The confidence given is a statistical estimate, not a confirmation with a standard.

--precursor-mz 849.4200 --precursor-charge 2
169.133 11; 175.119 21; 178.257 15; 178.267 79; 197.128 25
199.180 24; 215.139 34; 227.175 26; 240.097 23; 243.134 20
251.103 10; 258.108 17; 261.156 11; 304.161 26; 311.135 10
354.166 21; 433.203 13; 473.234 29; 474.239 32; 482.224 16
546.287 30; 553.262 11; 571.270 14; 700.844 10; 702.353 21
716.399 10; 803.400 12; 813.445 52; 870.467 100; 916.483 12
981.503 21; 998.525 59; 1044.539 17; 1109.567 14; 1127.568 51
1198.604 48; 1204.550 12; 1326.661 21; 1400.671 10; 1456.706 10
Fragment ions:
- 175.119: y1
- 304.161: y2
- 433.203: y3
- 546.287: y4
- 716.399: y6
- 813.445: y7
- 870.467: y8
- 998.525: y9
- 1127.568: y10
- 1198.604: y11
- 1326.661: y12
- 243.134: b2
- 571.270: b5
- 981.503: y9-NH3
- 1109.567: y10-H2O
- 354.166: b3-H2O
- 482.224: b4-H2O
- 553.262: b5-H2O
- 215.139: a2
- 199.180: internal-LL-CO
- 227.175: internal-LL
- 240.097: internal-EQ-H2O
- 258.108: internal-EQ
First choice: ELEQAEQGPGLLEER, very high, 99%
Elemental formula: C71H116N20O28
Calculated monoisotopic mass: 1696.8268 Da
Precursor mass error: -0.8 ppm
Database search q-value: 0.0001
From protein: Double C2-like domain-containing protein (DOC2A, A0A096NML3)
Precursor neutral mass: 1696.825 Da

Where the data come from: Sample conditions: organism: Papio (baboon). Digestion of the proteins employed trypsin. The instrument in this experiment was Orbitrap Fusion Lumos; ions were fragmented by HCD.